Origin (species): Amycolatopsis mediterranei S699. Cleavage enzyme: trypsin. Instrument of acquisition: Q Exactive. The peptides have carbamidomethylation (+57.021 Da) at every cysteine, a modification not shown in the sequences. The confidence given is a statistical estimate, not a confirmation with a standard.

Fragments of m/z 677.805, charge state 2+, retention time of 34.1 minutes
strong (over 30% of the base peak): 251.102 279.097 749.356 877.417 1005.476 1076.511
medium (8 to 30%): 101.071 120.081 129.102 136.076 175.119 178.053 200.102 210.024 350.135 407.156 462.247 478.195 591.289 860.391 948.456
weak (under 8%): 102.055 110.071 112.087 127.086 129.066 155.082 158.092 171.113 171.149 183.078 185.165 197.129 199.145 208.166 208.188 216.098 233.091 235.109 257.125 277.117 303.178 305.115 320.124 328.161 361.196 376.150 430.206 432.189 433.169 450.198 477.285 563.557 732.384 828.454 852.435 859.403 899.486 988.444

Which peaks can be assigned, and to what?
175.12 y1+, 361.20 y2+, 462.25 y3+, 591.29 y4+, 749.36 y6+, 877.42 y7+, 948.46 y8+, 1005.48 y9+, 1076.51 y10+, 279.10 b2+, 350.14 b3+, 407.16 b4+, 478.20 b5+, 158.09 y1-NH3+, 859.40 y7-H2O+, 860.39 y7-NH3+, 430.21 y7-H2O++, 988.44 y9-NH3+, 251.10 a2+, 450.20 a5+, 129.07 int. AG, 200.10 int. AQ, 235.11 int. YA, 257.13 int. GAQ, 328.16 int. AGAQ, 101.07 immonium Q, 102.06 immonium E, 112.09 immonium R-NH3, 136.08 immonium Y

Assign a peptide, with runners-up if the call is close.
DYAGAQASETWR
Probability correct: 99%

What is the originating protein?
Glutamate-1-semialdehyde 2,1-aminomutase (hemL, A0A9R0U5X9), residues 369 to 380.

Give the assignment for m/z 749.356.
The ion observed at m/z 749.356 is y6+. It represents the last 6 residues (ASETWR), charge 1+.

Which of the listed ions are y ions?
y1, y2, y3, y4, y6, y7, y8, y9 and y10.